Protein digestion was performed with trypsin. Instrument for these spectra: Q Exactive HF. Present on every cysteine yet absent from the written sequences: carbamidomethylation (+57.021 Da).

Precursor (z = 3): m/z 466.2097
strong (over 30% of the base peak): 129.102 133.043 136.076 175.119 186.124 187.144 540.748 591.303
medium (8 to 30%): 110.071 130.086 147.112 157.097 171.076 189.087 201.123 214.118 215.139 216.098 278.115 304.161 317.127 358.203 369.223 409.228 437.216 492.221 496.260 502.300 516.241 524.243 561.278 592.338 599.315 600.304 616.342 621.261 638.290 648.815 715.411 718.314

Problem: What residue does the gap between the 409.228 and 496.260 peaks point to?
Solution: The two peaks differ by 87.032; this matches serine (S), residue mass 87.032.

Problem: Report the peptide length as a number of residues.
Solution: Length: 13 residues.

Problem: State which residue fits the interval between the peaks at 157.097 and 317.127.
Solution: The spacing comes out at 160.030. That corresponds to cysteine (C) with carbamidomethylation, residue mass 160.031.

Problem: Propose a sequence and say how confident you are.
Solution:
1. GVCPGPDM[Oxidation]ASPHR (very strong)

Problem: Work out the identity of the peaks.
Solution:
mz,ion
110.071,imm. H
129.102,a(2)
133.043,imm. C(cam)
157.097,b(2)
175.119,y(1)
317.127,b(3)
409.228,y(3)
492.221,y(9)^2+
496.260,y(4)
540.748,y(10)^2+

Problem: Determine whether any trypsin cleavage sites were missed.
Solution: None present.

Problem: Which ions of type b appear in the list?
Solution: b2 and b3.

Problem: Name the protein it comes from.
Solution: Lethal giant larvae homologue 2 domain-containing protein (A0A7M7H4I0), residues 828 to 840 (shared; other genes: 5).